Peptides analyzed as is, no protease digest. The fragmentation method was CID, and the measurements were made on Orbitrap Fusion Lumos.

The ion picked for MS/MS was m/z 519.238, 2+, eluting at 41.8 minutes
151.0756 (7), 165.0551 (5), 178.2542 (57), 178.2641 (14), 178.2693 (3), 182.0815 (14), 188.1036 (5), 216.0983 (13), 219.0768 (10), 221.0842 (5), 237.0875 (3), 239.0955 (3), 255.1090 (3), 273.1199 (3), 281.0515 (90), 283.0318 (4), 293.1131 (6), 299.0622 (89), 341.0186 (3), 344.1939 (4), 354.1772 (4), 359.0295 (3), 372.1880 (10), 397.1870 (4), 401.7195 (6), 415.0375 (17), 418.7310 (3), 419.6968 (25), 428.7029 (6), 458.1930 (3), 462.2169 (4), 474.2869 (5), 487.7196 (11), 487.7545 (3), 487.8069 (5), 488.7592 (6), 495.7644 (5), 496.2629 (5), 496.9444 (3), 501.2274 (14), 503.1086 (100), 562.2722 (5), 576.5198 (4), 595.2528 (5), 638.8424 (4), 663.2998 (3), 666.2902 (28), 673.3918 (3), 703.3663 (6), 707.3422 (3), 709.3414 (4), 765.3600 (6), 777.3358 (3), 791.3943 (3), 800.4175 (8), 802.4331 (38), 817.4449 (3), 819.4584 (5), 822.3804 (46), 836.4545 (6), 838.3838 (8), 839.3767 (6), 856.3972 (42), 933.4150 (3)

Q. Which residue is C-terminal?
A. Tyrosine, written Y.

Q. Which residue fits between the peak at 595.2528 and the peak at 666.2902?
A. They sit 71.0374 apart, and that matches alanine (A) (residue mass 71.0371).

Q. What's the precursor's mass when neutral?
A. 1036.461 Da, where the mass equals 2 times (m/z − 1.00728).

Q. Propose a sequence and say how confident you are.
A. NTGVAHFEY
Confidence: very strong, 99%

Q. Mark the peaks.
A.
y1 182.0815
a2 188.1036
b2 216.0983
b3-H2O 255.1090
b3 273.1199
y2-H2O 293.1131
a4 344.1939
b4-H2O 354.1772
b4 372.1880
b8-H2O 2+ 419.6968
b8 2+ 428.7029
y3 458.1930
y8 2+ 462.2169
b6-H2O 562.2722
y4 595.2528
y5 666.2902
b7-H2O 709.3414
y6 765.3600
y7 822.3804
b8-H2O 838.3838
b8-NH3 839.3767
b8 856.3972

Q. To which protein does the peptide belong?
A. Protein jagged-1 (JAG1, P78504), residues 173 to 181.

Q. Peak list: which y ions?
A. y1, y3, y4, y5, y6, y7 and y8.

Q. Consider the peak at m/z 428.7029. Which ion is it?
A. m/z 428.7029 is b8 2+: the first 8 residues (NTGVAHFE), charge 2+.

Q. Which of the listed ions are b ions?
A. b2, b3, b4 and b8.